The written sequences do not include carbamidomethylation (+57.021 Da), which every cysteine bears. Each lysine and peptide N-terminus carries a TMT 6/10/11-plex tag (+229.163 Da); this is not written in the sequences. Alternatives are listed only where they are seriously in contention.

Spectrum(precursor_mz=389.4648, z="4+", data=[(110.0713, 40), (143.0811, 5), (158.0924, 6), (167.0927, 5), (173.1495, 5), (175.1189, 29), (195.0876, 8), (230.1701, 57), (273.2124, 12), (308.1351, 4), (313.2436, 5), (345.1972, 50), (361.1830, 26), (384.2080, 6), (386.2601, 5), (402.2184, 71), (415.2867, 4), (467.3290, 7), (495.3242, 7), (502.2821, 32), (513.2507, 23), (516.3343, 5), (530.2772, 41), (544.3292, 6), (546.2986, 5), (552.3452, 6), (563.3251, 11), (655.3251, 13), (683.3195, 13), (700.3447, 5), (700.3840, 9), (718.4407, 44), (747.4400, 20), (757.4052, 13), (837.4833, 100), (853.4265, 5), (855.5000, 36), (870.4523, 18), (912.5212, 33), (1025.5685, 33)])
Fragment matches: y1 +R 175.12, y3 +GE 361.18, y4 +K 718.44, y5 +H 855.50, y6 +G 912.52, y7 +P[Oxidation] 1025.57, b1 +D 345.20, b2 +G 402.22, b3 +Q 530.28, b5 +P[Oxidation]G 700.34, y1-17 158.09, y5-18 837.48, b2-18 384.21, b3-17 513.25, b5-17 683.32, a3 502.28, internal-GH-28 167.09, internal-GH 195.09, internal-P[Oxidation]GH 308.14, internal-KG 415.29, internal-HK-28 467.33, internal-HK 495.32, internal-KGE 544.33, internal-GHK 552.35, immonium H 110.07, intact tag 230.17
First choice: DGQP[Oxidation]GHKGER
Estimated confidence: 90%
PTMs: oxidation on P4
Formula: C59[13C]8H109N19[15N]2O21
Monoisotopic mass: 1553.8316 Da
Precursor error: -1.0 ppm
Matched intensity: 84%
Bonds covered: 8 of 9
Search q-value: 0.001
From protein: Collagen alpha-2(I) chain (Col1a2, Q01149)
Organism: Mus musculus
Observed mass: 1553.830 Da

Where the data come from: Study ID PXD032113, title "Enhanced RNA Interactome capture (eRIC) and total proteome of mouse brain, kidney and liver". organism=Mus musculus. Organ cryosections UV-crosslinked (254 nm) or not, lysed, poly(A) RNPs captured on LNA2.T beads and RNase-eluted; SP3 digestion, TMT10plex labelling, high-pH fractionation; nano-LC C18 on Orbitrap Fusion Lumos, positive DDA. Sample details: strain: C57BL/6J; genotype: wild type. The digesting enzyme was trypsin. The data come from Orbitrap Fusion Lumos.